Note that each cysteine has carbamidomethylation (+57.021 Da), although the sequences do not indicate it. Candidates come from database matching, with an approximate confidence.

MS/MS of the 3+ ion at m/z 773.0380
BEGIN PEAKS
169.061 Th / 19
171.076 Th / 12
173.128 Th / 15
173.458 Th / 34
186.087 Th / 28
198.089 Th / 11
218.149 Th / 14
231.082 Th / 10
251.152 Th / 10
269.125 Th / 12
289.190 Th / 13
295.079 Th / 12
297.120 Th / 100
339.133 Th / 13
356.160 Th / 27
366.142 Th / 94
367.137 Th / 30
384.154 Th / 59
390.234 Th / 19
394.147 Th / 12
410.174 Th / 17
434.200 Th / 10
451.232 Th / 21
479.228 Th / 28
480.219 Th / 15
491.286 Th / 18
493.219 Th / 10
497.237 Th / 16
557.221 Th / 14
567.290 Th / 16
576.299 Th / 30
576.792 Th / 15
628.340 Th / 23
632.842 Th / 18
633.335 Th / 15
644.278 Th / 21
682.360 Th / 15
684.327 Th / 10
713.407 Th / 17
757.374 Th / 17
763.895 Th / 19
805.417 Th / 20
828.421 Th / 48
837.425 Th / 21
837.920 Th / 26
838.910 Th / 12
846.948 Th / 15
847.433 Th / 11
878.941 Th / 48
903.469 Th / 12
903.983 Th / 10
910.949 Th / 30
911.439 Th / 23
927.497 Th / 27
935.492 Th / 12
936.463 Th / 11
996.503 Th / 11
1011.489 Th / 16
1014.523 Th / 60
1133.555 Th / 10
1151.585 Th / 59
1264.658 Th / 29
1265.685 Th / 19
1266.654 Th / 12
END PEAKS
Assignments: {"218.149": "y2", "289.190": "y3", "390.234": "y4", "491.286": "y5", "628.340": "y6", "757.374": "y7", "828.421": "y8", "927.497": "y9", "1014.523": "y10", "1151.585": "y11", "576.299": "y11 2+", "1264.658": "y12", "632.842": "y12 2+", "682.360": "y13 2+", "763.895": "y14 2+", "837.425": "y15 2+", "910.949": "y16 2+", "169.061": "b2", "297.120": "b3", "384.154": "b4", "497.237": "b5", "644.278": "b6", "996.503": "y10-H2O", "1133.555": "y11-H2O", "567.290": "y11-H2O 2+", "805.417": "y15-CH4SO 2+", "878.941": "y16-CH4SO 2+", "366.142": "b4-H2O", "479.228": "b5-H2O", "269.125": "a3", "356.160": "a4", "186.087": "internal GQ", "251.152": "internal IH", "295.079": "internal M[Oxidation]M[Oxidation]", "410.174": "internal M[Oxidation]YV", "837.920": "y15 2+ 13C"}
Proposed peptides:
1. [Gln->pyro-Glu]-QGQSLM[Oxidation]M[Oxidation]YVIHSVAEHTTAAK (high, 99%)
Mass error: +1.9 ppm | Share of listed intensity explained: 71% | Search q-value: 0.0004 | Source protein: FAD dependent oxidoreductase (fixC, D5REM2) | Position in protein: 399-419 | Species: Fusobacterium nucleatum | Precursor neutral mass: 2316.092 Da | Order not shown by the fragments: Q1-G2, A20-K21

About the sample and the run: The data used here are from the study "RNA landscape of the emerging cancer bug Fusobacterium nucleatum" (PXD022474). Sampled organism(s): Fusobacterium nucleatum subsp. nucleatum ATCC 23726. Recorded for this sample: strain: ATCC 23726. Digestion was done with trypsin. Which instrument and fragmentation? Orbitrap Fusion and HCD.